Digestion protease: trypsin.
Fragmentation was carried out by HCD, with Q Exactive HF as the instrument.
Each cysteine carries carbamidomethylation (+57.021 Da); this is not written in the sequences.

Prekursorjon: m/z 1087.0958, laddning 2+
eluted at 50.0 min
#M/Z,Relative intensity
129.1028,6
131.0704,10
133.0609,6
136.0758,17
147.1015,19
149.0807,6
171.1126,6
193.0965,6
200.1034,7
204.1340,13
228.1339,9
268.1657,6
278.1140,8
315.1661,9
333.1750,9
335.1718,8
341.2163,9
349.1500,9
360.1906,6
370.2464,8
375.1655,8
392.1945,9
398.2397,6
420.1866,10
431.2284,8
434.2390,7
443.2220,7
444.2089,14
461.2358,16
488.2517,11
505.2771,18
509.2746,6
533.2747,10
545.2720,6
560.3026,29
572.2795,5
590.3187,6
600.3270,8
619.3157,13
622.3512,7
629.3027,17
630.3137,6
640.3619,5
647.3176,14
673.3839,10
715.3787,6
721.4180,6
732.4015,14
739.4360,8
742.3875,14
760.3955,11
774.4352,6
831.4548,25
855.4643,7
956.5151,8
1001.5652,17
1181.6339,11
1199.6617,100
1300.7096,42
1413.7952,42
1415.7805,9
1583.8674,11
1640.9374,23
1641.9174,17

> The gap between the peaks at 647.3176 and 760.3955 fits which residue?
It works out to 113.0779, which fits leucine or isoleucine (L/I) (residue mass 113.0841).

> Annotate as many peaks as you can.
204.13 is y2; 333.18 is y3; 461.24 is y4; 560.30 is y5; 673.38 is y6; 774.44 is y7; 831.45 is y8; 1001.57 is y10; 1199.66 is y12; 600.33 is y12++; 1300.71 is y13; 1413.80 is y14; 1640.94 is y17; 200.10 is b3; 420.19 is b5; 533.27 is b6; 647.32 is b8; 760.40 is b9; 129.10 is y1-H2O; 315.17 is y3-H2O; 443.22 is y4-H2O; 444.21 is y4-NH3; 1181.63 is y12-H2O; 572.28 is b7-H2O; 629.30 is b8-H2O; 742.39 is b9-H2O; 855.46 is b10-H2O; 956.52 is b11-H2O; 392.19 is a5; 505.28 is a6; 619.32 is a8; 732.40 is a9; 171.11 is int GL; 228.13 is int VQ; 278.11 is int GYG; 341.22 is int IVQ; 349.15 is int AGYG; 136.08 is immonium Y

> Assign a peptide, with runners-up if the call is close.
#1 AAGYGLGGILTPTGLGTIVQEGK: 99%

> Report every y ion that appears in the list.
y2, y3, y4, y5, y6, y7, y8, y10, y12, y13, y14 and y17.

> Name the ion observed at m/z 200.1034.
Assignment for m/z 200.1034: b3, i.e. the first 3 residues (AAG), charge 1+.

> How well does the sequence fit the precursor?
The m/z should be 1087.0968 in theory, so the error is -0.9 ppm.

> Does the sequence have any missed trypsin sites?
None were missed.